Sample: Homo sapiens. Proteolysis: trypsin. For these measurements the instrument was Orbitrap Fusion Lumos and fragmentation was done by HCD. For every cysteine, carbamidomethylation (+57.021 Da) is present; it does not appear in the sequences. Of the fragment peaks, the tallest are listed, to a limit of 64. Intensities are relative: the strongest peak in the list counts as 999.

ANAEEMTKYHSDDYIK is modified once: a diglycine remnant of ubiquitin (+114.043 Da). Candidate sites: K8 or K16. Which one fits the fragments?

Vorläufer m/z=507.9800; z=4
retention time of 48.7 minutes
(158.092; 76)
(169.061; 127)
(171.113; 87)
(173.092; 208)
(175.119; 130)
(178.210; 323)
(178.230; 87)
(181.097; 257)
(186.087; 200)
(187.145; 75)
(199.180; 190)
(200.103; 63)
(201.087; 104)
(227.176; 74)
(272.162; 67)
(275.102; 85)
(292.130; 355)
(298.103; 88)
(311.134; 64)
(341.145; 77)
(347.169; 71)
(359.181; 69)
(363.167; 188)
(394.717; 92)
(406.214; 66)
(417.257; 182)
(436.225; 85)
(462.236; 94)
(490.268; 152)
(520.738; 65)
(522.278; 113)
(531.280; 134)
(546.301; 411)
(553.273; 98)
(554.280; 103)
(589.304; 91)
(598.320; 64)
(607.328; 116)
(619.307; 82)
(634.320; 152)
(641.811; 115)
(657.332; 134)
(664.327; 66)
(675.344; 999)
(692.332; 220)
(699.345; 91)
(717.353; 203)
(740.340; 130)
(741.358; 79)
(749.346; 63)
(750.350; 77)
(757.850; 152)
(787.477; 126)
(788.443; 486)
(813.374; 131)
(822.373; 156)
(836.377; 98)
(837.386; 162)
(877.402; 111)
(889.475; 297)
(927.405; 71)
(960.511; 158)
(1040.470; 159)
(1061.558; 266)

The ion evidence from y6 at 740.340, y7 at 877.402 and y8 at 1040.470 matches a modified K8 and not a modification on K16. Result: site K8, ANAEEMTK[GG]YHSDDYIK.

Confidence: confident
Annotation:
a2 158.092
b2-NH3 169.061
b2 186.087
y8^2 520.738
y9^2 641.811
y10^2 692.332
y6 740.340
y11-NH3^2 749.346
y11^2 757.850
y12-H2O^2 813.374
y12^2 822.373
y7 877.402
y8 1040.470